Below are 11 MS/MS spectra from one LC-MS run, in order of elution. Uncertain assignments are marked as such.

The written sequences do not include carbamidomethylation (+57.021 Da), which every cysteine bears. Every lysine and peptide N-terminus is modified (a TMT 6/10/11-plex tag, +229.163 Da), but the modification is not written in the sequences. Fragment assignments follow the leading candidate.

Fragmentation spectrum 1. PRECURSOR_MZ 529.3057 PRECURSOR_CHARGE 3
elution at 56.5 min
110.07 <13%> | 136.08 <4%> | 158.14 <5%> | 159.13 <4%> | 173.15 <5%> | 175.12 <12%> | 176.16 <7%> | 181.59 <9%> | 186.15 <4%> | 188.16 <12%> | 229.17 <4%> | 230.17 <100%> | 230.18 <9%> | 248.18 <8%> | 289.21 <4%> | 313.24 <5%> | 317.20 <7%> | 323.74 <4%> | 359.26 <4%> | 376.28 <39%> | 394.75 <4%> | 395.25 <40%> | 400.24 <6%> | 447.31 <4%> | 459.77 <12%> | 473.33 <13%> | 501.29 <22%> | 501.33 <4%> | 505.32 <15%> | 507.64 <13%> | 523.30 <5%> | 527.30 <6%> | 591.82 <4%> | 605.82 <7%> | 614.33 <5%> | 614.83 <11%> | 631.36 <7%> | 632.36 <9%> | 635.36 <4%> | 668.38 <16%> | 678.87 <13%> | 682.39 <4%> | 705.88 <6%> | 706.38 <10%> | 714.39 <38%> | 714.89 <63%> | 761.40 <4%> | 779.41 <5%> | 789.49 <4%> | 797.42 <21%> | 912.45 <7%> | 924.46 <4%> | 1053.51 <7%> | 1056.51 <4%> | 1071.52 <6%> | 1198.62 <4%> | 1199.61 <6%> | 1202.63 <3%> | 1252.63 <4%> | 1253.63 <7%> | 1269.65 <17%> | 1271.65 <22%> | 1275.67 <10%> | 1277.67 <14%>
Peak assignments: y1 at 376.28; y2 at 505.32; y3 at 668.38; y4 at 797.42; y5 at 912.45; y6 2+ at 635.36; b1 at 317.20; b3 at 789.49; b3 2+ at 395.25; b4 2+ at 459.77; b6 2+ at 605.82; y4-H2O at 779.41; a1 at 289.21; p-H2O 3+ at 523.30; imm Y at 136.08; cleaved tag at 230.17
Likeliest peptide: SKDEYEK
Certainty: 99%
Neutral mass: 1584.895 Da

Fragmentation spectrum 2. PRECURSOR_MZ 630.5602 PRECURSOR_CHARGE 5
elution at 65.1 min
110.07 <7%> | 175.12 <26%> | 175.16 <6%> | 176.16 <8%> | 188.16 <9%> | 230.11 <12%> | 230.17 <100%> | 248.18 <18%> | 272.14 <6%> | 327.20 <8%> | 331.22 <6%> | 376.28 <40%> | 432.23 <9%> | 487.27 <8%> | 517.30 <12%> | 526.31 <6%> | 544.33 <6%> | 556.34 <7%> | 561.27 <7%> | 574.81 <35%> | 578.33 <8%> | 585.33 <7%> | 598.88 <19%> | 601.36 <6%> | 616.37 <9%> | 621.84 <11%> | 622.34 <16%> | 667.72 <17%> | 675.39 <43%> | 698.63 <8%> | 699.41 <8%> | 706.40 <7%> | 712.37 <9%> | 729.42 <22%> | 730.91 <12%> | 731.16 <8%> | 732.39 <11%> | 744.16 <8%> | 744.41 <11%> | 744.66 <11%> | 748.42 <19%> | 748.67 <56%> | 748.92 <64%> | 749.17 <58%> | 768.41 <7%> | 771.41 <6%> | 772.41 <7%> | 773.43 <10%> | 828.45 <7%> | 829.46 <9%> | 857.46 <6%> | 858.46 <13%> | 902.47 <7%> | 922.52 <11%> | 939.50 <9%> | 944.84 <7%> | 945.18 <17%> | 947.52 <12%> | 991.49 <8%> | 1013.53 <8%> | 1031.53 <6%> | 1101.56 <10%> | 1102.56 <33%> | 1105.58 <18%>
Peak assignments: y1 at 376.28; y3 at 578.33; y4 at 675.39; y7 2+ at 616.37; y9 2+ at 729.42; y12 3+ at 667.72; y14 3+ at 744.41; b1 at 331.22; b5 2+ at 517.30; b6 2+ at 574.81; internal-GEK at 544.33; cleaved tag at 230.17
Likeliest peptide: TTEKDDGEKPEAQKPSDK
Certainty: 99%
Neutral mass: 3147.765 Da

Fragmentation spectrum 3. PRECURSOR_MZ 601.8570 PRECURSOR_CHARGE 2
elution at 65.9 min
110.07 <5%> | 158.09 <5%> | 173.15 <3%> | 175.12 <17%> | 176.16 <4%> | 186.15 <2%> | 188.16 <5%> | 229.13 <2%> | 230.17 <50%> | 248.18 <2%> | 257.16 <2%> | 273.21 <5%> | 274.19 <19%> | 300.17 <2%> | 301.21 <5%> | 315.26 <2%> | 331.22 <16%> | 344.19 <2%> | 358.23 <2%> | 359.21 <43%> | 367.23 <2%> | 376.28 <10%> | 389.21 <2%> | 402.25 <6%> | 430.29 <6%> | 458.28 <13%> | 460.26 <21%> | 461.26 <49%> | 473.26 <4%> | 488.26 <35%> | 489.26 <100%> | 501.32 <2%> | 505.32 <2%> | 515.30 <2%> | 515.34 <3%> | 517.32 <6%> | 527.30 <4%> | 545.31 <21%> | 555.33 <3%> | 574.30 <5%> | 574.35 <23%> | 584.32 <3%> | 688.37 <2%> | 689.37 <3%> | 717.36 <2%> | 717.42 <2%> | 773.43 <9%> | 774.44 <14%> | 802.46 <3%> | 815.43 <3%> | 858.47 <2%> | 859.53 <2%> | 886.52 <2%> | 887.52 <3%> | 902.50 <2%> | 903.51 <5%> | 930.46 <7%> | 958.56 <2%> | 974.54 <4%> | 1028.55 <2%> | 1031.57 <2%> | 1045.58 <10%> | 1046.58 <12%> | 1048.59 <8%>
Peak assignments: y1 at 175.12; y8 at 688.37; y10 at 902.50; b1 at 301.21; b2 at 402.25; b3 at 515.34; b7 at 773.43; b8 at 886.52; y1-NH3 at 158.09; y2-NH3 at 229.13; y3-NH3 at 300.17; a1 at 273.21; cleaved tag at 230.17
Likeliest peptide: ATISGGGLAAR
Certainty: 90%
Neutral mass: 1201.699 Da

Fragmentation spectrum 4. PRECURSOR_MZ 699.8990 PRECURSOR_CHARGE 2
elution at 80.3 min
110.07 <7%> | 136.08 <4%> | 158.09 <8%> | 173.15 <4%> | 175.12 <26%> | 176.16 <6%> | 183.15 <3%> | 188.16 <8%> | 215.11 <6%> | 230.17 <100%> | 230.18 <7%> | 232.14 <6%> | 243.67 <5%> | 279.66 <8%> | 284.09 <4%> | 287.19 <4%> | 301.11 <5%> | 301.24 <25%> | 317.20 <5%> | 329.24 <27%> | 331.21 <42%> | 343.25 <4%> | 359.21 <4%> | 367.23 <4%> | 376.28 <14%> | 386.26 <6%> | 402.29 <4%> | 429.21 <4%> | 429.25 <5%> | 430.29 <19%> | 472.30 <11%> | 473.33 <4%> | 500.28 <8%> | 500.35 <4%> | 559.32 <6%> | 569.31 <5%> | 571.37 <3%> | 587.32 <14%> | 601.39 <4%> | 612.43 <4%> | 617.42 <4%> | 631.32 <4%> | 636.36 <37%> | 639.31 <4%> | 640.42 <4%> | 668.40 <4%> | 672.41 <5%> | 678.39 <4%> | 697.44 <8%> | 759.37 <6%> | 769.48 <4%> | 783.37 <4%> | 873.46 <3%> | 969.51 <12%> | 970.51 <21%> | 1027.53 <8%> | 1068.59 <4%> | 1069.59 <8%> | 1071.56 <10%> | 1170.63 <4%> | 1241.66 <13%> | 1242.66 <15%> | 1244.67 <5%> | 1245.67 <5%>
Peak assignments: y1 at 175.12; y2 at 232.14; y3 at 331.21; y6 at 631.32; y8 at 759.37; y10 at 969.51; b1 at 329.24; b2 at 430.29; b4 at 640.42; b5 at 697.44; b9 at 1068.59; y1-NH3 at 158.09; y2-NH3 at 215.11; y4-NH3 at 429.21; a1 at 301.24; a2 at 402.29; a4 at 612.43; internal-GQD at 301.11; cleaved tag at 230.17
Likeliest peptide: VTPLGAGQDVGR
Certainty: 99%
Neutral mass: 1397.783 Da

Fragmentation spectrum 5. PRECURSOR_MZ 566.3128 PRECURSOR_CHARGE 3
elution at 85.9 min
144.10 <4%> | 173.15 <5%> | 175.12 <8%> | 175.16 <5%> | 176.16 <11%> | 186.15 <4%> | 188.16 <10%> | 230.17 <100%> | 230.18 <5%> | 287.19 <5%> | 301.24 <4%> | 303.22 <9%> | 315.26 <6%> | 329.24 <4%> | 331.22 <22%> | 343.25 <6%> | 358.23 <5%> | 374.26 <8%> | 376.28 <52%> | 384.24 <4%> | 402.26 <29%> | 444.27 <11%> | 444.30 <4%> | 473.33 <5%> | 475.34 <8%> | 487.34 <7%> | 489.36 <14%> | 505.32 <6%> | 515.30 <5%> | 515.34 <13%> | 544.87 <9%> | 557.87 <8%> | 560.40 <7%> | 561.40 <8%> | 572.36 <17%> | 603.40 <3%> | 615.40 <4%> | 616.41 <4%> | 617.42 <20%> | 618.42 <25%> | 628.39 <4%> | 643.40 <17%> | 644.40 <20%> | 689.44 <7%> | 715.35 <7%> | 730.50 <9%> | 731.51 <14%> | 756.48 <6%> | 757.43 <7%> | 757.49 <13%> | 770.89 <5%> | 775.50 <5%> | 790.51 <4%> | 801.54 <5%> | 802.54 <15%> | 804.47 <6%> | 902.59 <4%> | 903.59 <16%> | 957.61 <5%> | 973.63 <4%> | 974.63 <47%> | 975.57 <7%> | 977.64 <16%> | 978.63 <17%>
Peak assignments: y1 at 376.28; y2 at 475.34; y3 at 603.40; b2-CH4SO at 384.24; b5-CH4SO at 715.35; cleaved tag at 230.17
Likeliest peptide: AM(ox)DTDTLTQVK
Certainty: 50%
Competing matches: YLEDGEAEALK picked at isotope +1, probability 20%
The evidence is split between these peptides.
Neutral mass: 1695.917 Da
Probable second peptide in the scan: TAIGALK, 2+, precursor 566.38. Ions: b2 at 402.26; y2 at 489.36; b3 at 515.34; y3 at 560.40; b4 at 572.36; y4 at 617.42; b5 at 643.40; y5 at 730.50; b6 at 756.48; y6 at 801.54

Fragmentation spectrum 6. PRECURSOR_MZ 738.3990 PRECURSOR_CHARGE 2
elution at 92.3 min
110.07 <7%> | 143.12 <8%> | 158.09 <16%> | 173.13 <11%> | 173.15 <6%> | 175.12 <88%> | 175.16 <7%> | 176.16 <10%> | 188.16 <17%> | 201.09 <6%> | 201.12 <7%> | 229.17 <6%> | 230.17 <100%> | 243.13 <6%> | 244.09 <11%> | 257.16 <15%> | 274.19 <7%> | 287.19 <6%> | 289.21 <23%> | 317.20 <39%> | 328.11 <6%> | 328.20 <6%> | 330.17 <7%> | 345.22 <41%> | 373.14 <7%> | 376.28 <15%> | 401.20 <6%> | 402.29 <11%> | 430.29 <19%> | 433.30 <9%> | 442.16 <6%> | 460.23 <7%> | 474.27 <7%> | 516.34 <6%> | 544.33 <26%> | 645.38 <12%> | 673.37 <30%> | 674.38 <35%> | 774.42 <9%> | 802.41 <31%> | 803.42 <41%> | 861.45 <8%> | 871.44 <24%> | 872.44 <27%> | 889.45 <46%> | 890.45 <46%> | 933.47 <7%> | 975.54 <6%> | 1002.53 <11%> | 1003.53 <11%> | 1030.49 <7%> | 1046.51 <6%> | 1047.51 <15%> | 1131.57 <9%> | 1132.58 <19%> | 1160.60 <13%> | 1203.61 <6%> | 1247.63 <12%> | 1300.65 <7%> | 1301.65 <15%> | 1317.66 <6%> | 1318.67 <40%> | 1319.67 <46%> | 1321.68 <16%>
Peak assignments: y1 at 175.12; y2 at 274.19; y3 at 345.22; y4 at 474.27; y6 at 674.38; y7 at 803.42; y9 at 1046.51; b1 at 317.20; b2 at 430.29; b3 at 544.33; b4 at 673.37; b5 at 802.41; b6 at 889.45; b7 at 1002.53; b8 at 1131.57; y1-NH3 at 158.09; y2-NH3 at 257.16; y3-NH3 at 328.20; b6-H2O at 871.44; a1 at 289.21; a2 at 402.29; a3 at 516.34; a4 at 645.38; a5 at 774.42; a6 at 861.45; internal-SI-CO at 173.13; internal-EA at 201.09; internal-SI at 201.12; internal-IE at 243.13; internal-NE at 244.09; internal-ESI at 330.17; internal-NEE at 373.14; internal-SIEA at 401.20; cleaved tag at 230.17; b6-H2O M+1 at 872.44; b6 M+1 at 890.45; b7 M+1 at 1003.53
Likeliest peptide: SLNEESIEAVR
Certainty: 99%
Neutral mass: 1474.783 Da

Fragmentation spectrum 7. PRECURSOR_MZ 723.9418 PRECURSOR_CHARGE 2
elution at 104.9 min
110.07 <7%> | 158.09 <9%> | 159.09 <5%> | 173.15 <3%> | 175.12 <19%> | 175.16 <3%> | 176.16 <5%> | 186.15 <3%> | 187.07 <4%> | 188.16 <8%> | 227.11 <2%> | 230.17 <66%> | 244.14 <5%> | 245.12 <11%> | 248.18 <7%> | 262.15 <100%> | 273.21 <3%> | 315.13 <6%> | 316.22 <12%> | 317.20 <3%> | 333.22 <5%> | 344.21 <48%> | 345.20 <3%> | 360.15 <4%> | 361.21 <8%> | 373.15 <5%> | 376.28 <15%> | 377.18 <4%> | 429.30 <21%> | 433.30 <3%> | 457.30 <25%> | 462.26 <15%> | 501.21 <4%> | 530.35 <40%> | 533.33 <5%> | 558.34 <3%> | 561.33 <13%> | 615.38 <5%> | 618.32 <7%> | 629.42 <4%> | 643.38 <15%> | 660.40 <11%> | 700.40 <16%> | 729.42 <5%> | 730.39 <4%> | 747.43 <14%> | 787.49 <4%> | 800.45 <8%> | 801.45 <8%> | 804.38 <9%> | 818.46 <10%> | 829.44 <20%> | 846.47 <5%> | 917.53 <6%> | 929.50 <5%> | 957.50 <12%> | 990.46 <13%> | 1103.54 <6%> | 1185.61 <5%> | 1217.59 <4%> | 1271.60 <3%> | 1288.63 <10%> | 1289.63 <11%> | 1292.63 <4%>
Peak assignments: y1 at 376.28; y2 at 433.30; y3 at 530.35; y4 at 629.42; y6 at 787.49; b1 at 361.21; b2 at 462.26; b3 at 561.33; b4 at 660.40; b5 at 747.43; b6 at 818.46; b7 at 917.53; b5-H2O at 729.42; b6-H2O at 800.45; a1 at 333.22; a3 at 533.33; cleaved tag at 230.17
Likeliest peptide: MTVVSAVPGK
Certainty: 99%
Neutral mass: 1445.869 Da
Probable second peptide in the scan: NIWGEQIDSR, 2+, precursor 723.88. Ions: y1 at 175.12; y2 at 262.15; y3 at 377.18; b2 at 457.30; y5 at 618.32; b3 at 643.38; b4 at 700.40; y7 at 804.38; b5 at 829.44; b6 at 957.50; y8 at 990.46; y9 at 1103.54; b8 at 1185.61

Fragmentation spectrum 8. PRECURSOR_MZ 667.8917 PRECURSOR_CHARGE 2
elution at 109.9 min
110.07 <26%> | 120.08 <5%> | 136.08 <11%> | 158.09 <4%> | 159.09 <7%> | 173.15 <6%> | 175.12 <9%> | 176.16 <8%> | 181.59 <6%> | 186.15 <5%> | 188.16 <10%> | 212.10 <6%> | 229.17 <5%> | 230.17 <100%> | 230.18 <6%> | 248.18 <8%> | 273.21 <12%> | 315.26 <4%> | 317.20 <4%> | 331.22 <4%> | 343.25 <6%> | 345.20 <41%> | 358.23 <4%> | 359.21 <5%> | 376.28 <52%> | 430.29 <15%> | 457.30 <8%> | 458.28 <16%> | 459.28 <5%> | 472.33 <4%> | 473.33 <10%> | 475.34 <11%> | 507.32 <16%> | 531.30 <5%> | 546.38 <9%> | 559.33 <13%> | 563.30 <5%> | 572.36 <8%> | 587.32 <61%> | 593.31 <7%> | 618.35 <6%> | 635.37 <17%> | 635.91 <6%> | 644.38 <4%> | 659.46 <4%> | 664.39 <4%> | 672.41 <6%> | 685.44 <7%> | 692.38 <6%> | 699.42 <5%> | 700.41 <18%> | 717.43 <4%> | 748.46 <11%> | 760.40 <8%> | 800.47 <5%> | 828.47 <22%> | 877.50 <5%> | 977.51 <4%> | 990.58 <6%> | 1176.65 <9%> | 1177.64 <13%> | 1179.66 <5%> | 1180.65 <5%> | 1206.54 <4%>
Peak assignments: y1 at 376.28; y2 at 507.32; y3 at 635.37; y4 at 748.46; y5 at 877.50; y6 at 990.58; b1 at 345.20; b2 at 458.28; b3 at 587.32; b4 at 700.41; b5 at 828.47; y3-NH3 at 618.35; a1 at 317.20; a2 at 430.29; a3 at 559.33; a4 at 672.41; a5 at 800.47; cleaved tag at 230.17
Likeliest peptide: DLEIQMK
Certainty: 99%
Neutral mass: 1333.769 Da

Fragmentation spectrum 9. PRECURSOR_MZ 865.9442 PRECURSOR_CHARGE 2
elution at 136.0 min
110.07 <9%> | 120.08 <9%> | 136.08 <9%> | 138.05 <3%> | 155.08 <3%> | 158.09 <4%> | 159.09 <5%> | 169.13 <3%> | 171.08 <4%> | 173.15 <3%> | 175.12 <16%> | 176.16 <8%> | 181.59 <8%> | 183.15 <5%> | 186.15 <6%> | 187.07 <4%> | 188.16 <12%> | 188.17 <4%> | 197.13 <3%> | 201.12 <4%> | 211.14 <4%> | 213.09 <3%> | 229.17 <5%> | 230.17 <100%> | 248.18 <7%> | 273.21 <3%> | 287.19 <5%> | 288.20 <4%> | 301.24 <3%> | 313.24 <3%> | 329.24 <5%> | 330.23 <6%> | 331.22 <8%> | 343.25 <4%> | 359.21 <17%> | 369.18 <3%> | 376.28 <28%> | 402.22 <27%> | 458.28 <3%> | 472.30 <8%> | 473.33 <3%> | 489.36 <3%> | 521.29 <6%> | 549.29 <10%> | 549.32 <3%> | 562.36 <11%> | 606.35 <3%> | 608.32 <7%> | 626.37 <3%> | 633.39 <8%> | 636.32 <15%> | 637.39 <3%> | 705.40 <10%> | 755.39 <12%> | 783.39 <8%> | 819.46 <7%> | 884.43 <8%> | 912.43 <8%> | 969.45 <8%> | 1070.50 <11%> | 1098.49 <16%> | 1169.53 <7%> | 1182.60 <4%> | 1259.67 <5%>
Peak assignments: y1 at 376.28; y2 at 562.36; y3 at 633.39; y5 at 819.46; y8 at 1182.60; b1 at 287.19; b2 at 402.22; b3 at 549.29; b4 at 636.32; b5 at 783.39; b6 at 912.43; b7 at 969.45; b8 at 1098.49; b9 at 1169.53; a3 at 521.29; a4 at 608.32; a5 at 755.39; a6 at 884.43; a8 at 1070.50; imm F at 120.08; imm W at 159.09; cleaved tag at 230.17
Likeliest peptide: GDFSFEGEAWK
Certainty: 99%
Neutral mass: 1729.874 Da

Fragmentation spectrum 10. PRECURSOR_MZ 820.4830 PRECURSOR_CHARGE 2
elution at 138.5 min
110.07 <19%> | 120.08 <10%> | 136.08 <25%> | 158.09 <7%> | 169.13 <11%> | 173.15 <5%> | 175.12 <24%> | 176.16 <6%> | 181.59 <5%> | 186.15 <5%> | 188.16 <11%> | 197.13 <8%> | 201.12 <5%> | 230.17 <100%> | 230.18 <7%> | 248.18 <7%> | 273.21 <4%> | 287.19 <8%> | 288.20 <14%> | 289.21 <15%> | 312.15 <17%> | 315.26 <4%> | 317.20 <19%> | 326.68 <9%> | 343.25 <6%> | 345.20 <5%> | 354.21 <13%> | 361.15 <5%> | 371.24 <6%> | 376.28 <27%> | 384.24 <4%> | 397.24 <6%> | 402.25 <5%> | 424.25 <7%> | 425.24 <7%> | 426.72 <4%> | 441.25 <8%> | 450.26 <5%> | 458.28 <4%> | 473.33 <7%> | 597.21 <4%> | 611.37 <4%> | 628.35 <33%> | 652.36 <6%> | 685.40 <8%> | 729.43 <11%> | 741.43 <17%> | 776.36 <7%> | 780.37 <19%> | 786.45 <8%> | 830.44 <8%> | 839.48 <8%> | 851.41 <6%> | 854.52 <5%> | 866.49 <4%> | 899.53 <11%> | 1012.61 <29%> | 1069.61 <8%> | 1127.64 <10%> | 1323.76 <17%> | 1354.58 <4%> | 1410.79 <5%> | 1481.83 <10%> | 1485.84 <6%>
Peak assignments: y1 at 175.12; y3 at 371.24; y4 at 458.28; y7 at 685.40; y8 at 786.45; y9 at 899.53; y10 at 1012.61; y11 at 1127.64; y13 at 1323.76; b1 at 317.20; b4 at 628.35; b5 at 741.43; b6 at 854.52; b9 at 1069.61; y1-NH3 at 158.09; y3-NH3 at 354.21; y4-NH3 at 441.25; a1 at 289.21; internal-PVD at 312.15; internal-ISPV at 397.24; internal-PVDI at 425.24; cleaved tag at 230.17
Likeliest peptide: SPVDIITGGISPVR
Certainty: 99%
Neutral mass: 1638.951 Da

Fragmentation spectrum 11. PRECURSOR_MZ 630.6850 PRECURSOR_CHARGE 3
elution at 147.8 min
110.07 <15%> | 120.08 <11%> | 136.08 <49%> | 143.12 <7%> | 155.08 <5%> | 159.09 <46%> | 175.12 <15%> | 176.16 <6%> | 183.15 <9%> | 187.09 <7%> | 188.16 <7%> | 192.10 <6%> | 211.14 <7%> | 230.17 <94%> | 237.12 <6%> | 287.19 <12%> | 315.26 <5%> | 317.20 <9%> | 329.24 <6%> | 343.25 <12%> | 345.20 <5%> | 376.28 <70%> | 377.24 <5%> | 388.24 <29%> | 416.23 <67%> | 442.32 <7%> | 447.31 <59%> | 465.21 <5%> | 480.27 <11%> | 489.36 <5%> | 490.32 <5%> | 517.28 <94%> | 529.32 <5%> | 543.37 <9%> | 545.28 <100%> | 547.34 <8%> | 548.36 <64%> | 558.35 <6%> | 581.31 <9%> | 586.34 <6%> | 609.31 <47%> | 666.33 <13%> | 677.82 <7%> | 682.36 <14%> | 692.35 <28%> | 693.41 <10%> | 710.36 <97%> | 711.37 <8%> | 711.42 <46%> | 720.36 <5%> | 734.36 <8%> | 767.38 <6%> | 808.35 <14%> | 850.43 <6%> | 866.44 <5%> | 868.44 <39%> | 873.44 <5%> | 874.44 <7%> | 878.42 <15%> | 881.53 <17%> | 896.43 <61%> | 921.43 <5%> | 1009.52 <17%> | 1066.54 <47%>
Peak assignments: y1 at 376.28; y2 at 447.31; y3 at 548.36; y4 at 711.42; y6 at 881.53; b1 at 317.20; b2 at 480.27; b3 at 609.31; b4 at 710.36; b5 at 896.43; b6 at 1009.52; b7 at 1066.54; y4-H2O at 693.41; b4-H2O at 692.35; b5-H2O at 878.42; a3 at 581.31; a4 at 682.36; a5 at 868.44; imm Y at 136.08; imm W at 159.09; cleaved tag at 230.17
Likeliest peptide: SYETWIGIYTAK
Certainty: 99%
Neutral mass: 1889.033 Da

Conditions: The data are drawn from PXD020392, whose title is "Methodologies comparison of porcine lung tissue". Sample species: Sus scrofa domesticus. Recorded for this sample: material: lung tissue; tmt mix: control and hydrogen sulfide inhalation lung samples; fraction: fraction 4. The enzyme used for digestion was trypsin. Instrument and fragmentation method: Orbitrap Fusion Lumos, HCD.